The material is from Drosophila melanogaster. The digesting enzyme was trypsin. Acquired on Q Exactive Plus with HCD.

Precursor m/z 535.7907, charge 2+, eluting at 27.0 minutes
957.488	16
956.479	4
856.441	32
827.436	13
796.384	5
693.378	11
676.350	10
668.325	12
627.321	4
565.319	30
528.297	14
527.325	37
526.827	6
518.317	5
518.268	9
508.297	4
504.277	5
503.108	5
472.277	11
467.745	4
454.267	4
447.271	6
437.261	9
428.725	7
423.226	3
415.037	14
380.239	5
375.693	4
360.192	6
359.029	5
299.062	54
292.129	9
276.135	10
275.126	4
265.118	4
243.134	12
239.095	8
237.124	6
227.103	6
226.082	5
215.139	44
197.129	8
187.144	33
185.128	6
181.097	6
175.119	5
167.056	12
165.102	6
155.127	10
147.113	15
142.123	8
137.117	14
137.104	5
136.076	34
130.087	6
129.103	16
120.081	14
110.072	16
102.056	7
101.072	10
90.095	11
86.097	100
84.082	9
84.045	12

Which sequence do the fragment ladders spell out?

A precursor at m/z 535.7907 with charge 2+ means a neutral mass of 1069.567 Da.

y ladder, starting at 19.018 for water plus a proton, read from the C-terminus:
y1 155.127: +136.109 = K(+8.01)
y3 380.239: +225.112 = possibly P + Q (order not shown)
y4 437.261: +57.022 = G
y5 508.297: +71.036 = A
y6 565.319: +57.022 = G
y7 693.378: +128.059 = Q
y8 856.441: +163.063 = Y
y9 957.488: +101.047 = T
MH+ minus the last y ion: 113.09 = L/I

From these steps alone: LTYQGAG(225.112 Da)K[Label:13C(6)15N(2)]. L stands for leucine or isoleucine, which have the same mass.

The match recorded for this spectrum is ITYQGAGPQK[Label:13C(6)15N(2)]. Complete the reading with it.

PQ accounts for the 225.112 gap (calc. 225.111).
Whole peptide: calculated 1069.565 Da, measured 1069.567.

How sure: 99%
Peak labels: 84.045 = imm. Q-NH3, 86.097 = imm. L/I, 101.072 = imm. Q, 136.076 = imm. Y, 137.117 = y1-H2O, 155.127 = y1, 187.144 = a2, 197.129 = b2-H2O, 215.139 = b2, 237.124 = int. TY-CO, 265.118 = int. TY, 292.129 = int. YQ, 360.192 = b3-H2O, 380.239 = y3, 428.725 = y8++, 437.261 = y4, 508.297 = y5, 565.319 = y6, 676.350 = y7-NH3, 693.378 = y7, 856.441 = y8, 957.488 = y9